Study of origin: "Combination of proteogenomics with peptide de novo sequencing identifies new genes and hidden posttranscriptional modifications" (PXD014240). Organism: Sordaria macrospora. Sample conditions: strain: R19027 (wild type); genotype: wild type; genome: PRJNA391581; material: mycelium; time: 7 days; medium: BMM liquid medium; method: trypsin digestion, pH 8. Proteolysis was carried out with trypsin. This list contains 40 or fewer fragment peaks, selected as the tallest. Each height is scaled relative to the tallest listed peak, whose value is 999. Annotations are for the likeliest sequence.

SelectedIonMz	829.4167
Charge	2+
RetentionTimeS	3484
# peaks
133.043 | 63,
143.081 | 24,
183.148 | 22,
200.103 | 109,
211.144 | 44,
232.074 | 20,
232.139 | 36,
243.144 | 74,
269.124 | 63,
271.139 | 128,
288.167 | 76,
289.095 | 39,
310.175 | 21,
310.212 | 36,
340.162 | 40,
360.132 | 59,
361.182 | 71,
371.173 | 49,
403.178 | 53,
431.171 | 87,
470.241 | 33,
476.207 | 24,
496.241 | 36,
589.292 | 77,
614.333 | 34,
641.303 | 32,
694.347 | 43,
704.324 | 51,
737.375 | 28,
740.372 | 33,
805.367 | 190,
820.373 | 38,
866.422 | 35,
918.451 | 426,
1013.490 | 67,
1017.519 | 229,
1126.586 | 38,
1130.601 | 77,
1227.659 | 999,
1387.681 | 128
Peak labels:
ion	m/z
Imm-C(cam)	133.043
b2	143.081
int(PL-CO)	183.148
b3	200.103
int(PL)	211.144
int(AC[+57.0215])	232.074
y2	232.139
a4	243.144
b4	271.139
int(GAC[+57.0215])	289.095
int(PLV)	310.212
int(AGAC[+57.0215])	360.132
y3	361.182
int(C[+57.0215]PL)	371.173
b5	431.171
int(C[+57.0215]PLV)	470.241
y4	476.207
y5	589.292
y11++	614.333
b7	641.303
y12++	694.347
y6	704.324
b8	740.372
y7	805.367
y8	918.451
y9	1017.519
y10	1130.601
y11	1227.659
y12	1387.681
Peptide call: AAGAC[+57.0215]PLVITDIDEGR (prob. 0.99)
Mods: carbamidomethylation on C5
Chemical formula: C69H116N20O25S
Error: +2.8 ppm
Matched intensity: 87%
Backbone bonds with an ion: 13 of 15
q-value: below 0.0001
Protein: L-arabinitol 4-dehydrogenase (SMACR_01326, A0A8S8ZWD2)
Position in protein: 201-216
Organism: Sordaria macrospora
Precursor neutral mass: 1656.819 Da